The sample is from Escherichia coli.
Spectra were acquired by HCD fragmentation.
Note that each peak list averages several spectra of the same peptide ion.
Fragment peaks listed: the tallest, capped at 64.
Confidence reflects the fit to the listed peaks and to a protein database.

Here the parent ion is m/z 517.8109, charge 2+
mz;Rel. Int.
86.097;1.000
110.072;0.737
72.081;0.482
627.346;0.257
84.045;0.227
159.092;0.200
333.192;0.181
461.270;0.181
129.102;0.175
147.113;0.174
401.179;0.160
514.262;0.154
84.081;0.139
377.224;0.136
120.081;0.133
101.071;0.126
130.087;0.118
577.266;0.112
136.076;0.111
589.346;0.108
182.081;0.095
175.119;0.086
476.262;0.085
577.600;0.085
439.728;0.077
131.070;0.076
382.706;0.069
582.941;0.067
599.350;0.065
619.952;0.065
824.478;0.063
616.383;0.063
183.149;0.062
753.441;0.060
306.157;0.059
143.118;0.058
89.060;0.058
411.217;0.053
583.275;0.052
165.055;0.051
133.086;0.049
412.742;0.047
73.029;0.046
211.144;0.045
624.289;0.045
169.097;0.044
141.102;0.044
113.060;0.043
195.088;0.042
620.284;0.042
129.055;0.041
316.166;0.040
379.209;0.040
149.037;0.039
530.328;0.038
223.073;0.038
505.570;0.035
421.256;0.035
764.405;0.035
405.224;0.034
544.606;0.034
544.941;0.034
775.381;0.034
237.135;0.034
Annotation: 147.11 [y1] | 333.19 [y2] | 616.38 [y5] | 753.44 [y6] | 377.22 [y6²⁺] | 824.48 [y7] | 412.74 [y7²⁺] | 461.27 [y8²⁺] | 211.14 [b2] | 589.35 [b6] | 129.10 [y1-H2O] | 130.09 [y1-NH3] | 316.17 [y2-NH3] | 599.35 [y5-NH3] | 183.15 [a2] | 141.10 [internal-PA-CO] | 169.10 [internal-PA] | 237.14 [internal-HV] | 306.16 [internal-PAH] | 379.21 [internal-AHVA] | 405.22 [internal-PAHV] | 421.26 [internal-HVAI] | 476.26 [internal-PAHVA] | 72.08 [imm(V)] | 84.08 [imm(K-NH3)] | 86.10 [imm(L/I)] | 110.07 [imm(H)] | 159.09 [imm(W)]
Top hit: LPAHVAIWK
Probability correct: 99%
PTMs: none | Elemental formula: C51H79N13O10 | Explained intensity: 62% | Bond coverage: 7 of 8 | Protein match: Tryptophan biosynthesis protein TrpCF (trpC, P00909) | Taxon: Escherichia coli